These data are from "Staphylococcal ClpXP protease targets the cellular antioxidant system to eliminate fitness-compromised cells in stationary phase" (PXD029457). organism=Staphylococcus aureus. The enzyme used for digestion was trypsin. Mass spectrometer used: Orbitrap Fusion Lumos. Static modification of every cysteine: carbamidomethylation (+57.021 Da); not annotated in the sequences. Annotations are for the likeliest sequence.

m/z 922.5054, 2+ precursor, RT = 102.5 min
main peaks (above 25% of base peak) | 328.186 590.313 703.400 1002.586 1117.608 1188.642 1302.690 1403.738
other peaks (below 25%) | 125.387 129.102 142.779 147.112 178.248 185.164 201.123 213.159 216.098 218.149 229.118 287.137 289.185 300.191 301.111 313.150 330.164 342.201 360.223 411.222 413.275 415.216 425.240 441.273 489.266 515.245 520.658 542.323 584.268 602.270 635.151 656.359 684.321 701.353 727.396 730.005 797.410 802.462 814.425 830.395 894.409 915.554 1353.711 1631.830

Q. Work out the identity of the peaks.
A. y1-H2O 129.102, y1 147.112, a2 185.164, y2-NH3 201.123, b2 213.159, internal TN 216.098, y2 218.149, internal LD 229.118, internal TNA 287.137, y3 289.185, a3 300.191, b3 328.186, internal DIT 330.164, internal LDI 342.201, y4 360.223, a4 413.275, internal DSLV 415.216, b4 441.273, y5 489.266, b5 542.323, y6 590.313, b6 656.359, y7 703.400, b7 727.396, y8 802.462, y9 915.554, y10 1002.586, y11 1117.608, y12 1188.642, y13 1302.690, y14 1403.738, y16 1631.830

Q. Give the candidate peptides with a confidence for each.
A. VLDITNADSLVITEAAAK (0.99)

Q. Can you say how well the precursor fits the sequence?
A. A theoretical m/z of 922.5042 puts the error at +1.3 ppm.

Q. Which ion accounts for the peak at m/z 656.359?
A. Peak m/z 656.359 -> b6: the first 6 residues (VLDITN), charge 1+.

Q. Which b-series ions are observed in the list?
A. b2, b3, b4, b5, b6 and b7.